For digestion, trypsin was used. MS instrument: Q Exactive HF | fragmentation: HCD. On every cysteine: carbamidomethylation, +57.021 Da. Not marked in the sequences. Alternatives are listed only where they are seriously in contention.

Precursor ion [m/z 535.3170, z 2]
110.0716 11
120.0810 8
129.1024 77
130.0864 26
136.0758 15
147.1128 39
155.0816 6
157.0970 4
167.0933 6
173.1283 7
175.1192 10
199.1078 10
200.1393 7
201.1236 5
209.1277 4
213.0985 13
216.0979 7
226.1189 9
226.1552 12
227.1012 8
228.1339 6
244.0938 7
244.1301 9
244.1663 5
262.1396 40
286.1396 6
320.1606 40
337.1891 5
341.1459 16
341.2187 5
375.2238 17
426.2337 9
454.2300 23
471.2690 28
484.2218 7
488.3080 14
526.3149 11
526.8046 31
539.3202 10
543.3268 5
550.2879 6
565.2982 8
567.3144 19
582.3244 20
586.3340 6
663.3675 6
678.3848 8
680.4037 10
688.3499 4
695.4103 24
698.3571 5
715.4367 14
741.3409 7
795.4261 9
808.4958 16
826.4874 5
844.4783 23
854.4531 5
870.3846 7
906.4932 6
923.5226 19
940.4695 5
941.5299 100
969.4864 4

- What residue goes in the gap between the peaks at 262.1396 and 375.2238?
  Gap: 113.0842 | Match: leucine or isoleucine (L/I) | Residue mass: 113.0841

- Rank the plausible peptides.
  1. KPENILLDK: 95%
2. KPENLLLDK: 5%
Leucine and isoleucine cannot be told apart here.

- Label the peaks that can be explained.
  129.10 (y1-H2O), 130.09 (y1-NH3), 147.11 (y1), 199.11 (PE-CO internal), 200.14 (NI-CO internal), 209.13 (b2-NH3), 216.10 (EN-CO internal), 226.12 (b4-H2O(2+)), 226.16 (b2), 227.10 (PE internal), 228.13 (NI internal), 244.09 (EN internal), 244.13 (y2-H2O), 262.14 (y2), 337.19 (b3-H2O), 341.15 (PEN internal), 341.22 (NIL internal), 375.22 (y3), 454.23 (PENI internal), 471.27 (y8(2+)), 488.31 (y4), 526.31 (precursor-H2O(2+)), 526.80 (precursor-NH3(2+)), 565.30 (b5-NH3), 567.31 (PENIL internal), 582.32 (b5), 678.38 (b6-NH3), 695.41 (b6), 715.44 (y6), 808.50 (b7), 844.48 (y7), 906.49 (b8-NH3), 923.52 (b8), 941.53 (y8)

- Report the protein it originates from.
  Serine/threonine-protein kinase CHK1 (CHK1, P38147), residues 144 to 152 (shared; other genes: 4).